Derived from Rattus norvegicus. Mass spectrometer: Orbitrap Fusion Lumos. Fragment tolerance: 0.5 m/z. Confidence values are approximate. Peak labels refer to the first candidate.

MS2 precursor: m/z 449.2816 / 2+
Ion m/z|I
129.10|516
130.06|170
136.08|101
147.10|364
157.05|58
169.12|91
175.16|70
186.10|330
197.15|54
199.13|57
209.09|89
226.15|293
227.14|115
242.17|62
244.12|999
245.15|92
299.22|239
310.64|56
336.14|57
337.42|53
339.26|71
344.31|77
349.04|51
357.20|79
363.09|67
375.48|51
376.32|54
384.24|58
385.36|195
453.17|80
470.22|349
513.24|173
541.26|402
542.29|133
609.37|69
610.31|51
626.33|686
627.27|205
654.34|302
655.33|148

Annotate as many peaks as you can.
m/z 157.05: y1-H2O
m/z 175.16: y1
m/z 226.15: b2-H2O
m/z 244.12: b2
m/z 339.26: b3-H2O
m/z 357.20: b3
m/z 385.36: y6++
m/z 541.26: y4
m/z 542.29: y4 isotope
m/z 609.37: b5-NH3
m/z 626.33: b5
m/z 627.27: b5 isotope
m/z 654.34: y5
m/z 655.33: y5 isotope

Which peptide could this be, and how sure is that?
KDLK[Acetyl]VPR [almost certain, 99%]

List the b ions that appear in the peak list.
b2, b3 and b5.

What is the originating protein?
Transcription factor E2-alpha (Tcf3, P21677), residues 514 to 520.

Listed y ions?
y1, y4, y5 and y6.